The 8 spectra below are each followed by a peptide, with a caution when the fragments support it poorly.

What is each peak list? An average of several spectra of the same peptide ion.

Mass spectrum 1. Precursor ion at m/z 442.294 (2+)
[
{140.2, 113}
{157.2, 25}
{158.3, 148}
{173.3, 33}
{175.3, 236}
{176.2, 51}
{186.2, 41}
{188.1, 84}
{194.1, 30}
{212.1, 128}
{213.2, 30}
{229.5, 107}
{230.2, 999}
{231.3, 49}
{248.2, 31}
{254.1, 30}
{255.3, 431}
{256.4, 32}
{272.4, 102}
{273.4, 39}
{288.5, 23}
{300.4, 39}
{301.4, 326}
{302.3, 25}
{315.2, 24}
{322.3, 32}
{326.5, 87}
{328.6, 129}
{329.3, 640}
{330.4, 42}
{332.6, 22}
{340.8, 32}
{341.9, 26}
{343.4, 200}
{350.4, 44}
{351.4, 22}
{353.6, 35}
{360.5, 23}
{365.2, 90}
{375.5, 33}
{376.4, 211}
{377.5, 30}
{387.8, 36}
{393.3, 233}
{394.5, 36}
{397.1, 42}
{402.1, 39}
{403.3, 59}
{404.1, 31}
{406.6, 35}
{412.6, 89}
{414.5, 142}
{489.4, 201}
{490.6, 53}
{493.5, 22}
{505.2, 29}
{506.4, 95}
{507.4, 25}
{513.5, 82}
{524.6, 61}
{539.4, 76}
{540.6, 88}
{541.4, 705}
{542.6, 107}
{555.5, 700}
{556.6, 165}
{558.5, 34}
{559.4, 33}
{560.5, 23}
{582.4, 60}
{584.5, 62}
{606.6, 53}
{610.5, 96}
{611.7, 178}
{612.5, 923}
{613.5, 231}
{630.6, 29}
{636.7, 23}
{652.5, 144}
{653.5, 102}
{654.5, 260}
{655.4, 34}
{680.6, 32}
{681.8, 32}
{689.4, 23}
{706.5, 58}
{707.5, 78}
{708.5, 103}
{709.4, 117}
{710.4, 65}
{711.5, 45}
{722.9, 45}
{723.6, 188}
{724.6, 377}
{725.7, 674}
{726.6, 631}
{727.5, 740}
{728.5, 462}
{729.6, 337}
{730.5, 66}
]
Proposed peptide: (tmt)-IAAAVLP
Match probability: 75%
Assignments: y2 (229.5), b1 (343.4), b2 (414.5), y6 (541.4), y6 M+1 (542.6)

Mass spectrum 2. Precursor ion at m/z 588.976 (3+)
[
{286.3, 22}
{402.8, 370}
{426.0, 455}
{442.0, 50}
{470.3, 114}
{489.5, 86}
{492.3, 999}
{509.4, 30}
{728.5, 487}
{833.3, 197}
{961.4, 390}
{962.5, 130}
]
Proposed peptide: (tmt)-FDFHGQPAEMK(tmt)
Match probability: 90%
Mods: a TMT 6/10/11-plex tag on the N-terminus and a TMT 6/10/11-plex tag on K11
Assignments: y5++ (402.8), y2-H2O (489.5), b2 (492.3), b5 (833.3), b6 (961.4), b6 M+1 (962.5)

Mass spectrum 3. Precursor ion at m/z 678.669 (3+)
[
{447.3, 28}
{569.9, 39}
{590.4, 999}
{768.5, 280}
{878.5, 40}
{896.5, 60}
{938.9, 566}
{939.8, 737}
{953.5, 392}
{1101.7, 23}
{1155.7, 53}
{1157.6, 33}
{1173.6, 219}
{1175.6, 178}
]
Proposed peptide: (tmt)-SGTDDYGRGEGGYNK(tmt)
Match probability: 60%
Assignments: a3 (447.3), b9++ (569.9), b4 (590.4), y6-H2O (878.5), y6 (896.5), y7 (953.5)

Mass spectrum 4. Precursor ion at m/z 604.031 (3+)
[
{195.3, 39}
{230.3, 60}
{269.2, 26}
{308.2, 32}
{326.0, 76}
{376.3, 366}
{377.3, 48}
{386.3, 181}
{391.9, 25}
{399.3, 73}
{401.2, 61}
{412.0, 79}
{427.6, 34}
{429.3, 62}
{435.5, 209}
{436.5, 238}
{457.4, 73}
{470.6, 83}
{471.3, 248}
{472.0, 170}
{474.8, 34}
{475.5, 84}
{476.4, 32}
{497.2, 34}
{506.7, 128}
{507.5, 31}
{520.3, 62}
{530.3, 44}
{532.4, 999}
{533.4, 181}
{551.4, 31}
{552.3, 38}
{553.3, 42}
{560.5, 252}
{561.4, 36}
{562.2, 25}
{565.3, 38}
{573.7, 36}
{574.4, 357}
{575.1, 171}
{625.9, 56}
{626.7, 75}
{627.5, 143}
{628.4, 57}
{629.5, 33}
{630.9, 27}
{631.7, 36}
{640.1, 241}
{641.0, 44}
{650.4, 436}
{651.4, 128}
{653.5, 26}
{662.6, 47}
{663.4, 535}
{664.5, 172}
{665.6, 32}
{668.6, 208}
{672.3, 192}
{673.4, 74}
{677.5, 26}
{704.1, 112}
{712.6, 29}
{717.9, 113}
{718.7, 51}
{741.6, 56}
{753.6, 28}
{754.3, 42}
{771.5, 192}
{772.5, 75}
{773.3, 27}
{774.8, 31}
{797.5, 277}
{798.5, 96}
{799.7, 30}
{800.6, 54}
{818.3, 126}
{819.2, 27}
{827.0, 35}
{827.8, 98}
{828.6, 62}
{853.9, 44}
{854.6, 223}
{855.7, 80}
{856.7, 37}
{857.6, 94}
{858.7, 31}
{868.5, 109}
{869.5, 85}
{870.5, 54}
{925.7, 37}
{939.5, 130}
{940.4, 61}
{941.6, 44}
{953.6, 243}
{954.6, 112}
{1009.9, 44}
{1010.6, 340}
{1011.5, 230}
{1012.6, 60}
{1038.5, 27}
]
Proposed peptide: (tmt)-GGILGLGGVGHMGVK(tmt)
Match probability: 99%
Mods: a TMT 6/10/11-plex tag on the N-terminus and a TMT 6/10/11-plex tag on K15
Protein: Probable cinnamyl alcohol dehydrogenase (CAD, O24562)
Assignments: y1 (376.3), y1 M+1 (377.3), b7++ (399.3), y2 (475.5), y2 M+1 (476.4), y8++ (507.5), y3 (532.4), y3 M+1 (533.4), b11++ (574.4), b5 (627.5), b5 M+1 (628.4), b12++ (640.1), y4 (663.4), y4 M+1 (664.5), b13++ (668.6), y12++ (677.5), b14++ (717.9), b7 (797.5), b7 M+1 (798.5), b8 (854.6), b8 M+1 (855.7), y6 (857.6), y6 M+1 (858.7), b9 (953.6), b9 M+1 (954.6), b10 (1010.6), b10 M+1 (1011.5)

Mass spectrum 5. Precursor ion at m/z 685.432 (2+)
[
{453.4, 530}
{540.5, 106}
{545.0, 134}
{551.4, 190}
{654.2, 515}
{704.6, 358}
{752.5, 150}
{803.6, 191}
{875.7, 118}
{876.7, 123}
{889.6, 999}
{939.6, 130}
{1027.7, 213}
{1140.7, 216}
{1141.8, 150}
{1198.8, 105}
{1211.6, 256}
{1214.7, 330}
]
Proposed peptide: (tmt)-NHSVIITK(tmt)
Match probability: 60%
Assignments: a2 (453.4), a3 (540.5), b3-NH3 (551.4), a5 (752.5), b6-H2O (875.7), b6-NH3 (876.7), y6 (889.6)

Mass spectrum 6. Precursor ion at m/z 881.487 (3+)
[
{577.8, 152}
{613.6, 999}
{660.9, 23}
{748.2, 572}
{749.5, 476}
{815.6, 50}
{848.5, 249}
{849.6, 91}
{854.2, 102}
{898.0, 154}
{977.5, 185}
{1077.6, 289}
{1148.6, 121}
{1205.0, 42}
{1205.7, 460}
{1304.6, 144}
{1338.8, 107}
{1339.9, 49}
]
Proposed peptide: (tmt)-ALREDGPSVAIVGATGAVGQEFLR
Match probability: 90%
Mods: a TMT 6/10/11-plex tag on the N-terminus
Assignments: b9++ (577.8), b10++ (613.6), b11-H2O++ (660.9), b13++ (748.2), y6 (749.5), y7 (848.5), y7 M+1 (849.6), b17++ (898.0), y10 (1077.6), y11 (1148.6), y12 (1205.7), y13 (1304.6), b11 (1338.8), b11 M+1 (1339.9)

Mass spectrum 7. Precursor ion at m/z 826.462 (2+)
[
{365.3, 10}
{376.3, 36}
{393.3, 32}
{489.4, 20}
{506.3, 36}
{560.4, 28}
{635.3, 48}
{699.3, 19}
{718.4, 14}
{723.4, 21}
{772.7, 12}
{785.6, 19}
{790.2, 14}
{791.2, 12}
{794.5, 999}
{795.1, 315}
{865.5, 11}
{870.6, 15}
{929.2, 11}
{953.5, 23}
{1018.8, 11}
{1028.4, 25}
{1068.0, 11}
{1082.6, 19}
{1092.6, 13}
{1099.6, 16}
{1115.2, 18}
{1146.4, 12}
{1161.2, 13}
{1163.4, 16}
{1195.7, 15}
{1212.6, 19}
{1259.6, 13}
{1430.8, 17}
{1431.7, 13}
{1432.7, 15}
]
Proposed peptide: (tmt)-YIEM(ox)FYALK(tmt)
Match probability: 90%
Mods: a TMT 6/10/11-plex tag on the N-terminus, oxidation on M4 and a TMT 6/10/11-plex tag on K9
Protein: Sucrose synthase 1 (SH-1, P04712)
Assignments: y1 (376.3), b1 (393.3), b2 (506.3), y3 (560.4), b3 (635.3), y4 (723.4)

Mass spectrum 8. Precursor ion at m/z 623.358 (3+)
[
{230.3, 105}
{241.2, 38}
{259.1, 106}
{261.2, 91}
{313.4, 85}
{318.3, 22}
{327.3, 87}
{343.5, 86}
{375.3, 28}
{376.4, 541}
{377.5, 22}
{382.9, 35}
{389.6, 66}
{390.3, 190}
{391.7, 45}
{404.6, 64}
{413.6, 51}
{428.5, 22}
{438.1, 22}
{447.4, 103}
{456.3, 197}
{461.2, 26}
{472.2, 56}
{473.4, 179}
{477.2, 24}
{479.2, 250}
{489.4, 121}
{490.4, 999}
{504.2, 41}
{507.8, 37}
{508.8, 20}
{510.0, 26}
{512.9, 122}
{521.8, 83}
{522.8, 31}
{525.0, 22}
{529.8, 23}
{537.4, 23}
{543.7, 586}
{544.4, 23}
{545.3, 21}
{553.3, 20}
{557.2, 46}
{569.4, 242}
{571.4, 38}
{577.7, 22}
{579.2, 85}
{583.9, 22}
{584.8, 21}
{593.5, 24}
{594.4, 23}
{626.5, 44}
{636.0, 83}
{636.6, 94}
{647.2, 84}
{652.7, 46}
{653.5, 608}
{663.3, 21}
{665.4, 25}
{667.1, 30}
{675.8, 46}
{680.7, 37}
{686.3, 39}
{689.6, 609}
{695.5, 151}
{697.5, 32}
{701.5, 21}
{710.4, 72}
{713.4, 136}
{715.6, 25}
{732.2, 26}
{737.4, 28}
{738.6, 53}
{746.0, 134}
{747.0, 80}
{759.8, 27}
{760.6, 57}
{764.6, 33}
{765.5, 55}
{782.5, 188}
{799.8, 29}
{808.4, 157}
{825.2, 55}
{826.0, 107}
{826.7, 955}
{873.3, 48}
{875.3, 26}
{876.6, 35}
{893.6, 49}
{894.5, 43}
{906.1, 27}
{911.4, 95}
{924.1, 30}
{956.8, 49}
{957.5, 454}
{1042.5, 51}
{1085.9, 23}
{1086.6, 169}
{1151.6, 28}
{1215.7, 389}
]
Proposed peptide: (tmt)-ILIGSIMEEYNK(tmt)
Match probability: 99%
Mods: a TMT 6/10/11-plex tag on the N-terminus and a TMT 6/10/11-plex tag on K12
Assignments: y3++ (327.3), b1 (343.5), y1 (376.4), y1 M+1 (377.5), b2 (456.3), y2-NH3 (473.4), b7++ (479.2), y2 (490.4), y6-H2O++ (512.9), y6++ (521.8), b8++ (543.7), b3 (569.4), b4 (626.5), y3 (653.5), b10++ (689.6), b5-H2O (695.5), b5 (713.4), y4 (782.5), b6 (826.7), y5 (911.4), b7 (957.5), y6 (1042.5), b8 (1086.6), b9 (1215.7)

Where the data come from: This one is from Zea mays. Peptides were fragmented with CID. Fragment tolerance: 0.5 m/z.